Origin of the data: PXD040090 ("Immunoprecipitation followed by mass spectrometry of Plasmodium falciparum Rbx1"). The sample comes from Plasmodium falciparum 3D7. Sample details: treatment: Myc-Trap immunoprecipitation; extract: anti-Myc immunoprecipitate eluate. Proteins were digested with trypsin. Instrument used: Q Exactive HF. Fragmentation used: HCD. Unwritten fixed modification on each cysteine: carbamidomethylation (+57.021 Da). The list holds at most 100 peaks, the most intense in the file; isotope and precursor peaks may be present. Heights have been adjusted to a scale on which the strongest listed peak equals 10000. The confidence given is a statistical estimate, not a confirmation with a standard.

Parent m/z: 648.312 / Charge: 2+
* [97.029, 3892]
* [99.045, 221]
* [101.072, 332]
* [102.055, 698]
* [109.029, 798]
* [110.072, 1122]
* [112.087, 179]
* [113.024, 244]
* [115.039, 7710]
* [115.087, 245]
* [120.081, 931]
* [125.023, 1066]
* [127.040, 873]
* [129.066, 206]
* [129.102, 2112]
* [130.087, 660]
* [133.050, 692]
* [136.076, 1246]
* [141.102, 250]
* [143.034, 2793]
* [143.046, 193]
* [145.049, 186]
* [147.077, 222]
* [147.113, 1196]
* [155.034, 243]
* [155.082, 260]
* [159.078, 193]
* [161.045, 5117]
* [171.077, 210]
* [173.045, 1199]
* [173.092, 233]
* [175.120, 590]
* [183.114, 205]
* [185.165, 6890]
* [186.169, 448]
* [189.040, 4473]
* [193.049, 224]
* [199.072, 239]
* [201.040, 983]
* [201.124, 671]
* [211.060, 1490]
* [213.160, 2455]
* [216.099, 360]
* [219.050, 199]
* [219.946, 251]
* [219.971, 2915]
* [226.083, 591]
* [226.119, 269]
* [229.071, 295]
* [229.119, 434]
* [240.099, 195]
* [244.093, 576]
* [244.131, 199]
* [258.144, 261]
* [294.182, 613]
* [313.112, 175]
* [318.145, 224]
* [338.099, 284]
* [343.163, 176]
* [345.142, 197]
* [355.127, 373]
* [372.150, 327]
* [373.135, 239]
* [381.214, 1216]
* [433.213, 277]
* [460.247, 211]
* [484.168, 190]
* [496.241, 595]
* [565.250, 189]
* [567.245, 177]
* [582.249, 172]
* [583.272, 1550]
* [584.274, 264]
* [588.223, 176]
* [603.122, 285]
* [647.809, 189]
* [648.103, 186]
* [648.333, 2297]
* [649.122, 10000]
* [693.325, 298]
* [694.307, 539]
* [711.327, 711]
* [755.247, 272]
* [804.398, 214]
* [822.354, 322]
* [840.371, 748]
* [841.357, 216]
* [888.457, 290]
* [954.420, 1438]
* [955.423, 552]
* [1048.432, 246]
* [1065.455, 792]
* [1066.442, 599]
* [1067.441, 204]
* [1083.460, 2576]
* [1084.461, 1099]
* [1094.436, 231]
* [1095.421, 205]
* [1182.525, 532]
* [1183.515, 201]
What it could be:
#1 IVENEQSDSFK: firm
Modified residues: none
Bonds covered: 10 of 10
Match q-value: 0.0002
Protein match: Vacuolar protein sorting-associated protein 9, putative (PF3D7_0815800, Q8IAZ5)
Organism: Plasmodium falciparum
Measured neutral mass: 1294.609 Da
Stretches of unproven order: none
Peaks accounted for:
ion	m/z
y1	147.113
y2	294.182
y3	381.214
y4	496.241
y5	583.272
y6	711.327
y7	840.371
y8	954.420
y9	1083.460
y10	1182.525
b2	213.160
y1-18	129.102
y1-17	130.087
y6-18	693.325
y6-17	694.307
y9-18	1065.455
y9-17	1066.442
a2	185.165
internal VEN	343.163
internal EQS	345.142
internal ENE-18	355.127
internal NEQ	372.150
internal ENE	373.135
imm Q	101.072
imm E	102.055
imm F	120.081
a2+i	186.169
y5+i	584.274
y8+i	955.423
y9-17+i	1067.441
y9+i	1084.461